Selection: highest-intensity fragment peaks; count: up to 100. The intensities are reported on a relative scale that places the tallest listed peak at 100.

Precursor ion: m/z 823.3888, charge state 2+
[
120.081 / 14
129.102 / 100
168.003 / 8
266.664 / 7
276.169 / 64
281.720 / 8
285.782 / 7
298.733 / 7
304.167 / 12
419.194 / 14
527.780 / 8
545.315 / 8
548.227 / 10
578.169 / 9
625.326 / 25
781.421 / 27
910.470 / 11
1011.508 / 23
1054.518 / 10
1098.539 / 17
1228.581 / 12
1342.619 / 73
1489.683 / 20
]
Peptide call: (+57.02)-VFDESTEGVSYSLR
Confidence: 75%
Peaks accounted for: 120.081 (F immonium), 129.102 (a1), 276.169 (a2), 304.167 (b2), 419.194 (b3), 548.227 (b4), 625.326 (y5), 781.421 (y7), 910.470 (y8), 1011.508 (y9), 1098.539 (y10), 1342.619 (y12), 1489.683 (y13)

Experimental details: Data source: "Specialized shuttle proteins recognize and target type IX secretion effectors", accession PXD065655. Sample from Flavobacterium johnsoniae. Experimental condition: strain: CJ1827 (streptomycin-resistant derivative of ATCC 17061); material: cell lysate; medium: Casitone Yeast Extract (CYE); extract: anti-GFP co-immunoprecipitation after DSSO cross-linking. The enzyme used for digestion was trypsin. The data come from Q Exactive Plus. Multiply charged fragments may be listed at their singly charged m/z, since the data were charge-deconvoluted.